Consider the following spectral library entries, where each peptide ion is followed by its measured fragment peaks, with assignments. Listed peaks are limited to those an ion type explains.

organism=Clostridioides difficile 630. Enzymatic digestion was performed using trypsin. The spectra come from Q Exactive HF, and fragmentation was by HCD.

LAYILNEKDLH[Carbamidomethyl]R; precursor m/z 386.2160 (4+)
136.076,999 [immonium Y]  157.134,215 [a2]  175.119,160 [y1]  185.129,91 [b2]
207.114,230 [internal AY-28]  228.134,53 [internal LN]  235.108,80 [internal AY]  241.646,34 [y3^2]
249.160,266 [internal YI-28]  277.153,29 [internal YI]  348.191,29 [b3]  363.206,63 [y5^2]
369.199,77 [y2]  418.723,58 [y6-18^2]  476.237,97 [y7-17^2]  482.285,141 [y3]
484.751,167 [y7^2]  532.782,56 [y8-17^2]  541.292,322 [y8^2]  597.313,163 [y4]
597.833,159 [y9^2]  725.408,154 [y5]  854.451,91 [y6]  968.487,169 [y7]
Confidence: high

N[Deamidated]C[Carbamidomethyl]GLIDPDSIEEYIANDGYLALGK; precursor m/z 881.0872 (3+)
129.102,111 [y1-18]  136.076,999 [immonium Y]  204.134,331 [y2]  317.220,180 [y3]
333.089,147 [b3]  388.256,178 [y4]  501.336,106 [y5]  559.256,162 [b5]
674.276,148 [b6]  721.425,133 [y7]  836.459,121 [y8]  950.504,315 [y9]
1021.518,576 [y10]  1134.628,139 [y11]  1344.578,133 [b12]
Confidence: very high